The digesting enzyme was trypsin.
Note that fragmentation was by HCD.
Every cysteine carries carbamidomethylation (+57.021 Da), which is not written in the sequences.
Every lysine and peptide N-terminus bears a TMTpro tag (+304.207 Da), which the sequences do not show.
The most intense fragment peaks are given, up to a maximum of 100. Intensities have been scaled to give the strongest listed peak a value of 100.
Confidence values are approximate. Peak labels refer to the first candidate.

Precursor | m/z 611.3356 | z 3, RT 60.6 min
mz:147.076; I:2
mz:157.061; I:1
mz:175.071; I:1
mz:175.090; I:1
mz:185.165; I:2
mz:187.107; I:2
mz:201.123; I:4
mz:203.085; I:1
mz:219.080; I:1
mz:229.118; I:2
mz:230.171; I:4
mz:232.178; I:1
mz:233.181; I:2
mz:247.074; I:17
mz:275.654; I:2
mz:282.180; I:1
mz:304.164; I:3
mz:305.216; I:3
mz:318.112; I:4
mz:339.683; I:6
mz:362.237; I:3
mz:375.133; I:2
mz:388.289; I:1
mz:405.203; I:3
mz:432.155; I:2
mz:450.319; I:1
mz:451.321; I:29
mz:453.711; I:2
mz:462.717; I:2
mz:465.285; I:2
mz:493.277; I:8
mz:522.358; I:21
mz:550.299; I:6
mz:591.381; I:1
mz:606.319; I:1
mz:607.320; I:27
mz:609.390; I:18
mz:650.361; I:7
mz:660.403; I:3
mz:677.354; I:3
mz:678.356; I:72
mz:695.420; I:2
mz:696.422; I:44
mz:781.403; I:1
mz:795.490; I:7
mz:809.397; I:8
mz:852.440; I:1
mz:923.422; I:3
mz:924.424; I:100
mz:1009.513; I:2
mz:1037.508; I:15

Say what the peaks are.
147.076 is int(SS-CO), 157.061 is int(SS-H2O), 175.071 is int(SS), 175.090 is int(AM-CO), 187.107 is int(VS), 201.123 is int(DL-CO), 203.085 is int(AM), 219.080 is int(MD-CO), 229.118 is int(DL), 247.074 is int(MD), 305.216 is tag ion, 318.112 is int(AMD), 362.237 is b1, 375.133 is int(GAMD), 451.321 is y1, 465.285 is a2, 493.277 is b2, 522.358 is y2, 550.299 is b3, 591.381 is y3-H2O, 607.320 is b4, 609.390 is y3, 650.361 is a5, 678.356 is b5, 696.422 is y4, 781.403 is a6, 795.490 is y5, 809.397 is b6, 924.424 is b7, 1009.513 is a8, 1037.508 is b8

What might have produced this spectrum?
GMGGAMDLVSSAK (secure)

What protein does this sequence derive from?
Succinyl-CoA:3-ketoacid coenzyme A transferase 1, mitochondrial (OXCT1, P55809), residues 422 to 434.

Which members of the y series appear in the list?
y1, y2, y3, y4 and y5.